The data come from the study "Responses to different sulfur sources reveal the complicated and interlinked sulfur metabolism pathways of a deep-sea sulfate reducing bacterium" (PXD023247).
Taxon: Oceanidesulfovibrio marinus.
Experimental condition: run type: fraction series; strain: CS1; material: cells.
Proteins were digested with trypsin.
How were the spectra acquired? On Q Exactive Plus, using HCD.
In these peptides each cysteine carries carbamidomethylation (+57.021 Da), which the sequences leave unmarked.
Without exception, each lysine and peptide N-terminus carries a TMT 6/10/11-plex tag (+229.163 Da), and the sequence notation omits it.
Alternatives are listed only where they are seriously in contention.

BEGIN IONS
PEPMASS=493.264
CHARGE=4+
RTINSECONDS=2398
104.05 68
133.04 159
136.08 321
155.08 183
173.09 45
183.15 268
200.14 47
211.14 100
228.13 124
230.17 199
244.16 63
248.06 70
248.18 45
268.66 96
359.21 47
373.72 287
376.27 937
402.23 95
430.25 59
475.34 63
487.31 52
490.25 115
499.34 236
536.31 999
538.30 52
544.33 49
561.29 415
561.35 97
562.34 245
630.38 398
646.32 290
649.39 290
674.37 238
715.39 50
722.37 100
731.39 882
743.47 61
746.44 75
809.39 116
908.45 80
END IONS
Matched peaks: y1 (376.27) | y3 (562.34) | y4 (722.37) | b1 (359.21) | b2 (430.25) | b4 (646.32) | b5 (809.39) | b6 (908.45) | y2-H2O (487.31) | y2-H2O^2 (244.16) | y3-H2O (544.33) | immonium C(cam) (133.04) | immonium Y (136.08) | cleaved tag (230.17)
Shortlist:
* EATDYVINLCGEK (0.99)
Formula: C80[13C]8H142N18[15N]2O28S | Theoretical neutral mass: 1969.0232 Da | Backbone bonds with an ion: 8 of 12 | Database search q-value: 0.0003 | Protein: Lactate utilization protein (DQK91_10510, A0A6P1ZIQ6) | Neutral mass: 1969.027 Da | Order taken from the database: T3-D4, I7-L9, G11-E12
Further peaks fit a co-eluting peptide: MEALGPLCK (3+), giving b2 (490.25) | y2 (536.31) | b3 (561.29) | y3 (649.39) | b4 (674.37) | b5 (731.39) | y4 (746.44)